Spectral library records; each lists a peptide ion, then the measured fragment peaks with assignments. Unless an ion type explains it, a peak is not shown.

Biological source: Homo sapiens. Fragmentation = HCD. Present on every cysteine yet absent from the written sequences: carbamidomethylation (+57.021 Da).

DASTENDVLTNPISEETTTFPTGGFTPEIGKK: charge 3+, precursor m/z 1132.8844
1231.67[999] [y12], 671.41[567] [y6], 1119.07[381] [y21++], 187.07[380] [b2]
616.34[323] [y12++], 357.14[312] [b4-H2O], 159.08[285] [a2], 1283.16[280] [y24++]
129.10[260] [y1-H2O], 1378.75[231] [y13], 332.23[225] [y3], 120.08[221] [F immonium]
486.18[196] [b5-H2O], 1176.08[186] [y22++], 256.09[178] [b3-H2O], 445.31[161] [y4]
1226.63[159] [y23++], 147.11[156] [y1], 733.26[152] [b7], 1033.58[150] [y10]
772.47[148] [y7], 231.10[141] [internal-TE], 329.14[134] [internal-NDV], 274.10[130] [b3]
716.23[123] [b7-NH3], 689.87[111] [y13++], 1134.60[109] [y11], 1332.70[107] [y25++]
1479.79[105] [y14], 815.30[105] [b8-NH3], 556.26[104] [internal-PISEE], 504.19[103] [b5]
832.33[102] [b8], 657.30[99] [internal-PISEET], 1274.66[98] [y24-NH3++]
Est. probability: 99%

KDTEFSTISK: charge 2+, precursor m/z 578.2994
129.10[999] [y1-H2O], 234.15[523] [y2], 1027.50[506] [y9], 912.47[322] [y8]
682.38[296] [y6], 147.11[268] [y1], 569.79[249] [parent-NH3++], 216.14[216] [a2]
791.37[210] [b7-H2O], 226.12[209] [b2-H2O], 130.09[194] [y1-NH3], 244.13[188] [b2]
535.31[159] [y5], 347.23[157] [y3], 809.37[156] [b7], 1009.49[145] [b9]
811.42[132] [y7], 227.10[71] [b2-NH3], 922.45[62] [b8], 493.19[60] [internal-DTEF]
328.11[57] [internal-DTE-H2O], 448.28[57] [y4], 991.47[53] [b9-H2O], 231.10[51] [internal-TE]
690.31[50] [b6-H2O], 474.23[46] [b4], 120.08[40] [F immonium], 346.12[38] [internal-DTE]
Est. probability: 99%